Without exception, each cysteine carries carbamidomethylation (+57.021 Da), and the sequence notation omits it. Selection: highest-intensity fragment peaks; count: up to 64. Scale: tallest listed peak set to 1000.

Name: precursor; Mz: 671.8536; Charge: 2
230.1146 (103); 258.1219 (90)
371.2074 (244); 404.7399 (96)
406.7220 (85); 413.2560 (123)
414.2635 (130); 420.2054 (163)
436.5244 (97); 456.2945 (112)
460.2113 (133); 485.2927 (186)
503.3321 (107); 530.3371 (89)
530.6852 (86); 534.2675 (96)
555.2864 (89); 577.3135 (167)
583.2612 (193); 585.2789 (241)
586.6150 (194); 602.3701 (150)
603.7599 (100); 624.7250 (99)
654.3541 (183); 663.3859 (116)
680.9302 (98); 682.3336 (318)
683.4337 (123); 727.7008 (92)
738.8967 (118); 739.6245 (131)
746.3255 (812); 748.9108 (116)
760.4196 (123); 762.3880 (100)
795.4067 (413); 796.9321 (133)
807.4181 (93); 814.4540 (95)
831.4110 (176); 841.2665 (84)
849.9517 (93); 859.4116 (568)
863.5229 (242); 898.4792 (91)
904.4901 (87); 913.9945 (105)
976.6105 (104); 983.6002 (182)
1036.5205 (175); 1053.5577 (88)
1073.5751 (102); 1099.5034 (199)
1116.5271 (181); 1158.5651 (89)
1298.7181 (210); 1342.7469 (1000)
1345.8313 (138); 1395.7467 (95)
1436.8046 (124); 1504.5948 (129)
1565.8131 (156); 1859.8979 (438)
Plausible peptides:
1. ILWALYFNM[Oxidation]R	0.85
2. LLWALYFNM[Oxidation]R	0.10
These differ only by I and L, which have the same mass.
Chemical formula: C65H95N15O14S
Calculated mass: 1341.6904 Da
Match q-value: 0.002
Measured neutral mass: 1341.693 Da
Peak assignments for the first candidate:
ion	m/z
b3	413.2560
y4	583.2612
y5-64	682.3336
y5	746.3255
y6	859.4116
y8-17	1099.5034
y8	1116.5271

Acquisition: The sample was prepared from Mus musculus. Experimental condition: treatment: proximity-dependent biotinylation of Lima1 interactors; extract: anti-biotin antibody enrichment of biotinylated peptides. The digesting enzyme was trypsin. Instrument of acquisition: timsTOF Pro. Charge deconvolution was applied to those fragments whose charge was readable.